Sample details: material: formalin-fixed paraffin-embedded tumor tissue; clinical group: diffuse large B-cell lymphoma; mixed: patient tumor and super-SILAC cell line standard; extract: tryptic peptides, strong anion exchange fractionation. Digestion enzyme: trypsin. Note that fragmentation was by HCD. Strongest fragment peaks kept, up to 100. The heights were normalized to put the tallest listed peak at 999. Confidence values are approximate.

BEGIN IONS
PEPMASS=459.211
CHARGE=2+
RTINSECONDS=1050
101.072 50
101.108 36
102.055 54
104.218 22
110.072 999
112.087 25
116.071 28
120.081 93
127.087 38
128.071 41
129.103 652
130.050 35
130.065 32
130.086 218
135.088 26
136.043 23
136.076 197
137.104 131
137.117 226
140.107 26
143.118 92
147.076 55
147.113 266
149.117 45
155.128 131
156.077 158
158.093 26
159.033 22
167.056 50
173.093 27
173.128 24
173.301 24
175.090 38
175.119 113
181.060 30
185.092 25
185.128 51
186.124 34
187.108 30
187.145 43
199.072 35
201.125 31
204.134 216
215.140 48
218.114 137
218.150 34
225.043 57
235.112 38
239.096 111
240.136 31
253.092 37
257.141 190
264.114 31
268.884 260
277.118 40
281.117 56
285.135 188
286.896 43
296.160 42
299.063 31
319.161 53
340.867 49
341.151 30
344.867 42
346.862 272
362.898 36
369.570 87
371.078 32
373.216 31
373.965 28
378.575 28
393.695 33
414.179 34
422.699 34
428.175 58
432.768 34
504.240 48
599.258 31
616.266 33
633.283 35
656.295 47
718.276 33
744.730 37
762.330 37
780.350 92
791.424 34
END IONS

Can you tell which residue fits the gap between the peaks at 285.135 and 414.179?
The spacing of 129.044 matches glutamate (E), whose residue mass is 129.043.

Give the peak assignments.
101.108,imm. K
102.055,imm. E
110.072,imm. H
120.081,imm. F
129.103,y1-H2O+
130.086,y1-NH3+
147.113,y1+
186.124,y2-H2O+
187.108,y2-NH3+
204.134,y2+
257.141,a2+
285.135,b2+
319.161,y3+
414.179,b3+
504.240,y5+
599.258,b5+
616.266,y6-NH3+
633.283,y6+
780.350,y7+

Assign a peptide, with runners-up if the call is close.
HFEANN[+0.9840]GK
Confidence: 99%
Runners-up: nothing close

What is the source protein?
Leucine--tRNA ligase, cytoplasmic (LARS1, Q9P2J5), residues 958 to 965.

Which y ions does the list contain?
y1, y2, y3, y5, y6 and y7.

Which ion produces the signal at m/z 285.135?
For m/z 285.135, the assignment is b2+: the first 2 residues (HF), charge 1+.

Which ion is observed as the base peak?
That peak, m/z 110.072, is imm. H: the immonium ion of histidine.